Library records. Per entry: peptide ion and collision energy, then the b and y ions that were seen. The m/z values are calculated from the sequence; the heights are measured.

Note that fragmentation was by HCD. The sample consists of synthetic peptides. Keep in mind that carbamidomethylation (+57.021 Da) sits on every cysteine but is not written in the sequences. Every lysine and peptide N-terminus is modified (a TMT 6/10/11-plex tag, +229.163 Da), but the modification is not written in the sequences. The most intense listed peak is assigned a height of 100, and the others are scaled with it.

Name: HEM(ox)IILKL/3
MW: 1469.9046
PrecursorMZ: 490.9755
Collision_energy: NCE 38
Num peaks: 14
132.102 2 y(1)
184.118 2 b(1)(2+)
248.639 29 b(2)(2+)
322.157 100 b(3)(2+)
367.229 21 b(1)
378.699 15 b(4)(2+)
489.360 44 y(2)
496.272 29 b(2)
602.444 63 y(3)
643.307 32 b(3)
715.528 18 y(4)
756.391 13 b(4)
828.612 3 y(5)
869.475 2 b(5)

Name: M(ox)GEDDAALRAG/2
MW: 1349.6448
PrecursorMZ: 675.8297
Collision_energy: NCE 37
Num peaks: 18
147.076 4 y(2)
303.178 6 y(3)
377.206 5 b(1)
416.262 4 y(4)
487.299 6 y(5)
558.336 100 y(6)
563.270 2 b(3)
602.795 7 b(9)(2+)
638.314 1 b(10)(2+)
673.363 41 y(7)
678.297 5 b(4)
788.390 9 y(8)
793.324 11 b(5)
864.361 5 b(6)
917.432 5 y(9)
935.398 9 b(7)
974.454 27 y(10)
1048.482 1 b(8)

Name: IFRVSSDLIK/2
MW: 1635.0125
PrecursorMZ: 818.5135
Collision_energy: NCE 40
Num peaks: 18
343.254 33 b(1)
376.276 80 y(1)
489.360 16 y(2)
490.323 9 b(2)
517.795 21 b(7)(2+)
573.856 4 y(8)(2+)
602.444 39 y(3)
646.424 15 b(3)
804.503 9 y(5)
832.524 4 b(5)
891.535 15 y(6)
919.556 4 b(6)
990.603 18 y(7)
1034.583 100 b(7)
1146.704 2 y(8)
1147.667 13 b(8)
1260.751 11 b(9)
1293.773 3 y(9)

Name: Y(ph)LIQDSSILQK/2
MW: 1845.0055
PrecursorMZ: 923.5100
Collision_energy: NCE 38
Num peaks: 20
376.276 93 y(1)
473.200 100 b(1)
504.334 63 y(2)
586.284 72 b(2)
617.418 60 y(3)
699.368 48 b(3)
730.502 13 y(4)
817.534 14 y(5)
827.427 21 b(4)
904.567 41 y(6)
942.453 40 b(5)
1019.593 16 y(7)
1029.486 4 b(6)
1116.518 3 b(7)
1147.652 17 y(8)
1229.602 5 b(8)
1260.736 8 y(9)
1342.686 6 b(9)
1373.820 6 y(10)
1470.744 3 b(10)

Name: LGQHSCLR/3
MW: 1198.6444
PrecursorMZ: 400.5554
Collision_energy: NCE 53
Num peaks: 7
175.119 83 y(1)
288.203 18 y(2)
343.254 100 b(1)
400.276 88 b(2)
448.234 9 y(3)
528.334 17 b(3)
535.266 22 y(4)

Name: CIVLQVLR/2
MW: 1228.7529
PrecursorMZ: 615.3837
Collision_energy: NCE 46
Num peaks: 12
175.119 91 y(1)
288.203 9 y(2)
387.271 7 y(3)
390.201 67 b(1)
503.285 76 b(2)
515.330 5 y(4)
602.353 100 b(3)
628.414 10 y(5)
715.437 55 b(4)
727.482 13 y(6)
840.567 9 y(7)
843.496 29 b(5)

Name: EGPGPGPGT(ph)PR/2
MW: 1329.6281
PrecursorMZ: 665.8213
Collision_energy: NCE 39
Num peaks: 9
175.119 24 y(1)
272.172 100 y(2)
359.213 19 b(1)
416.234 12 b(2)
513.287 2 b(3)
570.308 15 b(4)
607.260 1 y(5)
724.383 15 b(6)
878.457 5 b(8)